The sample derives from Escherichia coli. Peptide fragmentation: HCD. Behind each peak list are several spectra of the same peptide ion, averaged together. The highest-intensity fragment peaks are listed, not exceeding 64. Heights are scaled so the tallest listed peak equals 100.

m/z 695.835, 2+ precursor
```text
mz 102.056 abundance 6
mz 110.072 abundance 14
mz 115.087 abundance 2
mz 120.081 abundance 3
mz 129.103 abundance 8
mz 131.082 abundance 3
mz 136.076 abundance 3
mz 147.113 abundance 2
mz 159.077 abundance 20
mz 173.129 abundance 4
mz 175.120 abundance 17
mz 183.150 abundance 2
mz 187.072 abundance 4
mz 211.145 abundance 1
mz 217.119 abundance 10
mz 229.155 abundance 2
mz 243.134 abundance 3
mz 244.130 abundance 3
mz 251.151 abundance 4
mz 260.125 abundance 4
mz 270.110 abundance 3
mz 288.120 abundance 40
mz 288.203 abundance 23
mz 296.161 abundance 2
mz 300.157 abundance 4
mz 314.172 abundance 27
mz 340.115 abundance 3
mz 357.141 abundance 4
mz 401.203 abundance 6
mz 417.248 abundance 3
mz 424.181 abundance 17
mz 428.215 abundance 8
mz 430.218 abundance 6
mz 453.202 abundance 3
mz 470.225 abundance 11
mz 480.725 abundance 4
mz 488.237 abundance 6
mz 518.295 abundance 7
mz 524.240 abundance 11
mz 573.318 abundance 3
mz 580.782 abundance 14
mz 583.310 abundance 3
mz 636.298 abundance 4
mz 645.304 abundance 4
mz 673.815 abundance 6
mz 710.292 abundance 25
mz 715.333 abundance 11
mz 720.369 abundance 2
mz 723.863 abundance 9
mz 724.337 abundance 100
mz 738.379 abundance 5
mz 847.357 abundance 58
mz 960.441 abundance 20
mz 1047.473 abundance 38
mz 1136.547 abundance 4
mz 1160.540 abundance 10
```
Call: TGELSIHC[Dioxidation]TELR - 0.99
Formula: C56H95N17O22S
Calculated mass: 1389.6558 Da
Explained intensity: 28%
Bond coverage: 9 of 11
Residues whose order the peaks leave open: T1-G2, I6-H7
Peak identities: 102.056 -> imm(E), 110.072 -> imm(H), 131.082 -> a(2), 159.077 -> b(2), 175.120 -> y(1), 260.125 -> a(3), 270.110 -> b(3)-H2O, 288.120 -> b(3), 288.203 -> y(2), 300.157 -> internal GEL, 401.203 -> b(4), 417.248 -> y(3), 470.225 -> b(5)-H2O, 488.237 -> b(5), 518.295 -> y(4), 583.310 -> b(6)-H2O, 720.369 -> b(7)-H2O, 738.379 -> b(7)